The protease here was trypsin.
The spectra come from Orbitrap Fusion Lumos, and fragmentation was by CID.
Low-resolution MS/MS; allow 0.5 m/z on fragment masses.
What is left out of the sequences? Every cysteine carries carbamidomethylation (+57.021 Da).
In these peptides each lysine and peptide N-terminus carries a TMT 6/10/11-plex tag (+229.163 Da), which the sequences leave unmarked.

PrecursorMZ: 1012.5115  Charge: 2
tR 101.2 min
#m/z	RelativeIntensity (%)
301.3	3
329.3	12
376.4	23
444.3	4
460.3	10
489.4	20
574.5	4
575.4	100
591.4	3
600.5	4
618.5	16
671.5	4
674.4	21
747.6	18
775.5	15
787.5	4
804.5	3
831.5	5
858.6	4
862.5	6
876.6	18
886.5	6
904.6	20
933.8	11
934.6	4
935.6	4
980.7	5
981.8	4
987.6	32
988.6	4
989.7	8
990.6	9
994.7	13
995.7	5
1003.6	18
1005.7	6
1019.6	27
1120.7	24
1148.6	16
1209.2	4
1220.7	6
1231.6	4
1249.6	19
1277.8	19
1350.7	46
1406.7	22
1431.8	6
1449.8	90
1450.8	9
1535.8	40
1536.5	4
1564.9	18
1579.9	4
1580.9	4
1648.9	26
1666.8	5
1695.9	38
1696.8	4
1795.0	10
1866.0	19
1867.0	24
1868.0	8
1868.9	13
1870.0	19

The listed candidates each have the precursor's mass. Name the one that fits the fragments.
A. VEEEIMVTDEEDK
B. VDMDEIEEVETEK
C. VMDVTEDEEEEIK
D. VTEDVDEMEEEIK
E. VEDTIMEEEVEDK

VMDVTEDEEEEIK, candidate C. A count of matched b and y ions gives 4 for A, 8 for B, 24 for C, 14 for D and 8 for E.

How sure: 99%
Matched peaks: a1 (301.3), b1 (329.3), y1 (376.4), b2 (460.3), y2 (489.4), b3 (575.4), y3-18 (600.5), y3 (618.5), b4 (674.4), y4 (747.6), b5 (775.5), y5-18 (858.6), y5 (876.6), b6-18 (886.5), b6 (904.6), y6-18 (987.6), precursor-18^2 (1003.6), y6 (1005.7), b7 (1019.6), y7 (1120.7), b8 (1148.6), y8-18 (1231.6), y8 (1249.6), b9 (1277.8), y9 (1350.7), b10 (1406.7), y10-18 (1431.8), y10 (1449.8), y10 iso1 (1450.8), b11 (1535.8), y11 (1564.9), b12 (1648.9), y12 (1695.9), y12 iso1 (1696.8)